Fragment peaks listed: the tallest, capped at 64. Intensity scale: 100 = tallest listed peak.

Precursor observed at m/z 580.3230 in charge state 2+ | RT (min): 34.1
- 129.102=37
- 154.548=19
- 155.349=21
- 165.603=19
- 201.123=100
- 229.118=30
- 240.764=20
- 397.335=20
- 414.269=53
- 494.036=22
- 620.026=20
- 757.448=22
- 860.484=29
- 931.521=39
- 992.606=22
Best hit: DIAGEFLPGLK, 0.90
Molecular formula: C54H86N12O16; Theoretical neutral mass: 1158.6285 Da; Error: +2.6 ppm; Share of listed intensity explained: 61%; Observed mass: 1158.631 Da
Assignments: 129.102 y1-H2O; 201.123 a2; 229.118 b2; 414.269 y4; 860.484 y8; 931.521 y9

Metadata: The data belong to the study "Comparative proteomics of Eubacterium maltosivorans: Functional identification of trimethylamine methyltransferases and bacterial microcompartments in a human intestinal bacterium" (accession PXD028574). Organism(s): Eubacterium maltosivorans. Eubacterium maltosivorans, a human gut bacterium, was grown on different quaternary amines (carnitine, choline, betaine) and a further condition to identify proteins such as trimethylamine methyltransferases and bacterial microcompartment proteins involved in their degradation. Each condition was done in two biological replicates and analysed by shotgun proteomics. Sample details: material: cells; medium: basal medium with 2.5 g/L peptone and 2.5 g/L yeast extract; time: late exponential phase. Digestion of the proteins employed trypsin. The spectra come from Orbitrap Exploris 480, and fragmentation was by HCD.